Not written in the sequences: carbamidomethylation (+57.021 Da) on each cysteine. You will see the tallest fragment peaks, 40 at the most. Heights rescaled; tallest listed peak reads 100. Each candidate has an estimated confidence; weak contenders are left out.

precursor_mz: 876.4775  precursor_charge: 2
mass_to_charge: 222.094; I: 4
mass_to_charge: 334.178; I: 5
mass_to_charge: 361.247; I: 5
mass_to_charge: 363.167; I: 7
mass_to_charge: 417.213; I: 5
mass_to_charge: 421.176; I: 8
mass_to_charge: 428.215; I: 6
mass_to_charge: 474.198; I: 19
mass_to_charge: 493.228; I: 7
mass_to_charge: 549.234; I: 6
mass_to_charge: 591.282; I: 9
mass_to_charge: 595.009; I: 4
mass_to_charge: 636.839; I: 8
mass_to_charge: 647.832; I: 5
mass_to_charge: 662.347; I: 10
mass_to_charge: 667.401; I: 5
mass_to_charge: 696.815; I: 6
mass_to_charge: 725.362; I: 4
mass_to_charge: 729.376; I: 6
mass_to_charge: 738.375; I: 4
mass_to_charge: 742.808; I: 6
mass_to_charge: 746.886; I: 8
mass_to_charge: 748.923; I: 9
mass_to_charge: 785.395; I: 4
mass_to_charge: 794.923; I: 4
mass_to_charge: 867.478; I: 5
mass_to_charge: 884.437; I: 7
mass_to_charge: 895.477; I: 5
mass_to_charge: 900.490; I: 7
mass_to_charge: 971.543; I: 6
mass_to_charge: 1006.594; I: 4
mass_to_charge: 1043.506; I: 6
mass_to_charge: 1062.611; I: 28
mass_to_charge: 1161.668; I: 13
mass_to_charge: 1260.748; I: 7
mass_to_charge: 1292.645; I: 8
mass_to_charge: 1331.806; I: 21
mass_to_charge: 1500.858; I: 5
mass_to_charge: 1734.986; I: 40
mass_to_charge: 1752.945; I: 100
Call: EQYAVVGHSAHIVTLK (prob. 99%)
Modifications: none
Elemental formula: C79H126N22O23
Precursor mass error: +2.2 ppm
Intensity explained: 37%
Backbone bonds with an ion: 8 of 15
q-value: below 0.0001
From protein: Attractin (ATRN, O75882)
Location: 440-455
Organism: Homo sapiens
Interpreted peaks:
  361.25 y3
  1062.61 y10
  1161.67 y11
  1260.75 y12
  1331.81 y13
  421.18 b3
  591.28 b5
  884.44 b8
  1292.65 b12
  746.89 b14++
  474.20 b4-H2O
  738.38 b14-NH3++
  794.92 b15-NH3++
  867.48 parent-H2O++
  334.18 int(YAV)
  363.17 int(QYA)

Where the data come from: The sample material stems from Homo sapiens. Leaflet tissue homogenised in T-PER with protease inhibitors, acetone precipitation, urea, DTT/iodoacetamide, trypsin digestion, C18 ZipTip desalting; nanoUHPLC C18 (Bruker Fifteen column), timsTOF Pro DDA-PASEF, positive mode. The protease used was trypsin.